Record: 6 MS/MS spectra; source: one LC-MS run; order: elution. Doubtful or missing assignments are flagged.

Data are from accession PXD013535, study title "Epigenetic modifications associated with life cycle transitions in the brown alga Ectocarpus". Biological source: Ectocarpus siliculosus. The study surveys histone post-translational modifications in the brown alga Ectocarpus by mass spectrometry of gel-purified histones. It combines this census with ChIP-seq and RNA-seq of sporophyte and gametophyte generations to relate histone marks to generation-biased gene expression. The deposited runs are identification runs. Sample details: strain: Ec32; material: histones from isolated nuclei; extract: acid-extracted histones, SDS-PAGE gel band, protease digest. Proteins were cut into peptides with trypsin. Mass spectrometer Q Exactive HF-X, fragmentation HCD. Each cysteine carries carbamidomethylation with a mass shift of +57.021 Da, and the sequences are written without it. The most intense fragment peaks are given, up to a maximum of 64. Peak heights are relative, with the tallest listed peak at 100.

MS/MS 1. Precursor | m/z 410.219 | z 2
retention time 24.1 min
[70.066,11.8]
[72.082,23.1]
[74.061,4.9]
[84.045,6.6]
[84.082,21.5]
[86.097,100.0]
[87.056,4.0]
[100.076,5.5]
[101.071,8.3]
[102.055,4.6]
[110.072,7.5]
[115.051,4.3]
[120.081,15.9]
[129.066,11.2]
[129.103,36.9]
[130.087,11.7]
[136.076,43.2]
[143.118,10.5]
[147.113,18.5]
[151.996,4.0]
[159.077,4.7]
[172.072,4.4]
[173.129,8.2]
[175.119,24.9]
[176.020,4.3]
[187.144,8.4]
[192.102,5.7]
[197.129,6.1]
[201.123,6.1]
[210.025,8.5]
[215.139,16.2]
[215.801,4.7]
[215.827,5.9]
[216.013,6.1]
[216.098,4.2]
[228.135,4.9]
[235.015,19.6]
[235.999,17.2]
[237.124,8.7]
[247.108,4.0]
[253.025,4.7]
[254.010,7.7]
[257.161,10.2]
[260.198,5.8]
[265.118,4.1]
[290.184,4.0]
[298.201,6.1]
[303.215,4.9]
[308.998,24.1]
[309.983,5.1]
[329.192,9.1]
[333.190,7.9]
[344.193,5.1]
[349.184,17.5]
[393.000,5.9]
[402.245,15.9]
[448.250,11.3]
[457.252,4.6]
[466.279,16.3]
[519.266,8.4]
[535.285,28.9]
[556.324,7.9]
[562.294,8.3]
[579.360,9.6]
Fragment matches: 175.12: y1; 349.18: y3; 448.25: y4; 562.29: y5; 329.19: y6-H2O++; 72.08: Imm-V; 86.10: Imm-L/I; 87.06: Imm-N
Peptide: SGLNVSSR
P(correct): 70%
Alternatives: something else (prob. 30%)

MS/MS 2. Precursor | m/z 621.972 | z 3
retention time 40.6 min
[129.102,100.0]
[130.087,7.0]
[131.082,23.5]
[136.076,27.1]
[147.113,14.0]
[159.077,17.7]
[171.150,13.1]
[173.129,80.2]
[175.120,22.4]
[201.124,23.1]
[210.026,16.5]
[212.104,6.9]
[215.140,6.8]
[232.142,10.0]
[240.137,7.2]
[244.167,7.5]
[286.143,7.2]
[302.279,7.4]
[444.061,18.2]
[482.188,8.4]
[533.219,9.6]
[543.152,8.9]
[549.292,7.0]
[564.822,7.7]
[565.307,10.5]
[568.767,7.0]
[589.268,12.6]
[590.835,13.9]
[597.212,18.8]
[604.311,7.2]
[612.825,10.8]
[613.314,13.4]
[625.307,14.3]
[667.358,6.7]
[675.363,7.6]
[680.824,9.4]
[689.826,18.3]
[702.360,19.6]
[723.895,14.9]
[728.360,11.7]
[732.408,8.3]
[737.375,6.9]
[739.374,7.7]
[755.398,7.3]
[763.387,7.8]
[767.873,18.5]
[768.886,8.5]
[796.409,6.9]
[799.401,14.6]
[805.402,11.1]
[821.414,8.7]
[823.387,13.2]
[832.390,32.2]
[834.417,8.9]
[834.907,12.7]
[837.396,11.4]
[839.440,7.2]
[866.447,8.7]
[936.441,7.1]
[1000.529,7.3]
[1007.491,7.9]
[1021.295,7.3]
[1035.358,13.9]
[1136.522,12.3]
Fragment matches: 147.11: y1; 821.41: y7; 936.44: y8; 1007.49: y9; 1136.52: y10; 568.77: y10++; 625.31: y11++; 689.83: y12++; 739.37: y13++; 767.87: y14++; 832.39: y15++; 201.12: b2; 129.10: y1-H2O; 130.09: y1-NH3; 680.82: y12-H2O++; 823.39: y15-H2O++; 173.13: a2; 286.14: internal EGV
Peptide: SLEGVELEADERSQSSK
P(correct): 99%
Alternatives: n/a
Matched intensity: 43%; Cleavages seen: 10 of 16

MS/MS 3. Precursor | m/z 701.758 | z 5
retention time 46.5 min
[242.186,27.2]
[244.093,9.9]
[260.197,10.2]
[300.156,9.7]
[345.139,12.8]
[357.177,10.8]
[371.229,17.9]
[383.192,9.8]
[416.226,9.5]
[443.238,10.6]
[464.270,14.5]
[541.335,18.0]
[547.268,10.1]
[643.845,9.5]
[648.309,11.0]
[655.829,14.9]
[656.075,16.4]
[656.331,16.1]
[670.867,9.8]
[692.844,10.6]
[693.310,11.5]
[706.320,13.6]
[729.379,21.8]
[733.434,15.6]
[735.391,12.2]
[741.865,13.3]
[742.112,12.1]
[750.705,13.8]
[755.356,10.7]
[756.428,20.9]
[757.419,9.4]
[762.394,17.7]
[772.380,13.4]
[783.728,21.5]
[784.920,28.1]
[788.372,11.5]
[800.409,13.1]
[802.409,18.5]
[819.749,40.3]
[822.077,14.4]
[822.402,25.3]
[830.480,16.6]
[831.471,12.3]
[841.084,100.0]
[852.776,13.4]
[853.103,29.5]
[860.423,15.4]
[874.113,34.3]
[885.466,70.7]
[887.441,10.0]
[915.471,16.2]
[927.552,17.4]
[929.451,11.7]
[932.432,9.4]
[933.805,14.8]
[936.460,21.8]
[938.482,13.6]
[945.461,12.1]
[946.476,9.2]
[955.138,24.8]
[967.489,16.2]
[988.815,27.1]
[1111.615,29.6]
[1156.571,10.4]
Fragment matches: 260.20: y2; 733.43: y6; 830.48: y7; 464.27: y8++; 1111.62: y10; 735.39: y13++; 784.92: y14++; 750.71: y19+++; 783.73: y20+++; 822.08: y21+++; 841.08: y22+++; 874.11: y23+++; 955.14: y26+++; 988.82: y27+++; 242.19: b2; 371.23: b3; 541.34: b5; 756.43: b8; 885.47: b9; 443.24: b9++; 1156.57: b12; 244.09: internal GGE; 300.16: internal EAV; 345.14: internal TGGE
Peptide: LKEAVTGGEVGDVHM(ox)M(ox)HIVSRDPSPPPVNYIK
P(correct): 99%
Alternatives: n/a
Matched intensity: 49%; Cleavages seen: 17 of 31

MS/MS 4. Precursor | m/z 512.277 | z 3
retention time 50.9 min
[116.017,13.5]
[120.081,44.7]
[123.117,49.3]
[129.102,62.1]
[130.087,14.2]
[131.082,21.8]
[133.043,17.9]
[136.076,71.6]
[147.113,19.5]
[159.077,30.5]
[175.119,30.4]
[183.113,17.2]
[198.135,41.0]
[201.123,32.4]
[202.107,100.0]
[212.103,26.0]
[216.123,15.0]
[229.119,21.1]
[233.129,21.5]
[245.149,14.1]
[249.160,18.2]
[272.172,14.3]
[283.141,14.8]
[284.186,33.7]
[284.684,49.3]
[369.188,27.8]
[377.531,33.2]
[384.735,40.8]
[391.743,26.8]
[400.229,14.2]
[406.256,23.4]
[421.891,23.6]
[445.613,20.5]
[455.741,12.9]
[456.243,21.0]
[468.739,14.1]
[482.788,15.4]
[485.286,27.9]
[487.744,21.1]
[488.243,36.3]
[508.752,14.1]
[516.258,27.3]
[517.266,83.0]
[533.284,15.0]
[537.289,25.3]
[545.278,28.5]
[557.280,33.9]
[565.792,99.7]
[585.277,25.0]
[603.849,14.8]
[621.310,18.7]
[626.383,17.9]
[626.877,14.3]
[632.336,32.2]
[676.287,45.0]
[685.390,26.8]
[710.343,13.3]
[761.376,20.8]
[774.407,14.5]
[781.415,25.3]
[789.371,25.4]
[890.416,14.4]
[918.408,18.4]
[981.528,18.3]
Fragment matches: 175.12: y1; 272.17: y2; 400.23: y3; 537.29: y4; 781.42: y6; 981.53: y8; 421.89: y11+++; 159.08: b2; 632.34: b12++; 131.08: a2
Peptide: SALPNASIMLHQPR
P(correct): 90%
Alternatives: n/a
Matched intensity: 13%; Cleavages seen: 8 of 13

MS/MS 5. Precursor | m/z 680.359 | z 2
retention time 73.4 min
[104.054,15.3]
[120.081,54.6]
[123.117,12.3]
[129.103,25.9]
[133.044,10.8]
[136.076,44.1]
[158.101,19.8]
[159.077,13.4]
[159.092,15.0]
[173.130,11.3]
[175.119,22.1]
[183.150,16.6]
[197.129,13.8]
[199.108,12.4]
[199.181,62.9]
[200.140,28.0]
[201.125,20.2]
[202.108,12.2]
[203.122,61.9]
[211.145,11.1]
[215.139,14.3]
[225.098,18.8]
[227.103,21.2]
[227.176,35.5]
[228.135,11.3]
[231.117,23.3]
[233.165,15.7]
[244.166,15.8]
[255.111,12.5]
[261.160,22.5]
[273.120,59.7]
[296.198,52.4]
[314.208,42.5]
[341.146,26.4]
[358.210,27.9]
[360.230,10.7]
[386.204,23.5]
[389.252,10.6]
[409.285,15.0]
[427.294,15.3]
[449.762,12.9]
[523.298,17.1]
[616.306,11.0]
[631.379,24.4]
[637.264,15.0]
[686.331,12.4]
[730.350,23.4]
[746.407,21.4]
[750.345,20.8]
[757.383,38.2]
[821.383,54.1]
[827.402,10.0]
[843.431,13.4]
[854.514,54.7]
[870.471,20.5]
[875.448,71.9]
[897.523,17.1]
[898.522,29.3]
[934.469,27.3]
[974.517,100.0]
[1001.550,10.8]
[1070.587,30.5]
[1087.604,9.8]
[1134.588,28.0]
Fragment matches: 175.12: y1; 389.25: y3; 631.38: y5; 746.41: y6; 875.45: y7; 974.52: y8; 1087.60: y9; 159.08: b2; 273.12: b3; 386.20: b4; 255.11: b3-H2O; 358.21: a4
Peptide: ASNIVEDLETLR
P(correct): 99%
Alternatives: n/a
Matched intensity: 24%; Cleavages seen: 8 of 11
Probably mixed in: LISLIAIEEGM(ox)R, charge 2, m/z 680.88; its peaks: 227.18: b2; 314.21: b3; 427.29: b4; 637.26: y5; 750.35: y6; 821.38: y7; 934.47: y8; 1134.59: y10

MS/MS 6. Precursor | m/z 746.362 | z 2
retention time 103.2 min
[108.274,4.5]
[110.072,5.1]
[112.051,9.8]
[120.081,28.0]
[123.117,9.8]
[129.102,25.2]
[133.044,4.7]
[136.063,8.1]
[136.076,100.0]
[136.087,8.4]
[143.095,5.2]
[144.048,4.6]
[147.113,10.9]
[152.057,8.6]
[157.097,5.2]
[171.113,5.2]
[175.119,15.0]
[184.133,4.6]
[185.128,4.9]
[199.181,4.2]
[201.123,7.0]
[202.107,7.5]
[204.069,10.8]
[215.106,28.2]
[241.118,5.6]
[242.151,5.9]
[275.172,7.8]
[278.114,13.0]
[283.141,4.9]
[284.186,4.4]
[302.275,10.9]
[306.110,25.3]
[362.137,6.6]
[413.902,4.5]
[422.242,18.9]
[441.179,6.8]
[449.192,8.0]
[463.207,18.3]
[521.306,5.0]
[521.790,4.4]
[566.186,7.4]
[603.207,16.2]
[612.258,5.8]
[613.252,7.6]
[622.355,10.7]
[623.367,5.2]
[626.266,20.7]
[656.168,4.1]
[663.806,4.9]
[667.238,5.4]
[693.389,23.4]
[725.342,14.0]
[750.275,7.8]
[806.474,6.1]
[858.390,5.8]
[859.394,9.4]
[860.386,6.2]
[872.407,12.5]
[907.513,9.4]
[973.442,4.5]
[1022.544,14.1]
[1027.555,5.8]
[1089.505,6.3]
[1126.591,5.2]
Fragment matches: none made
Peptide: no peptide assigned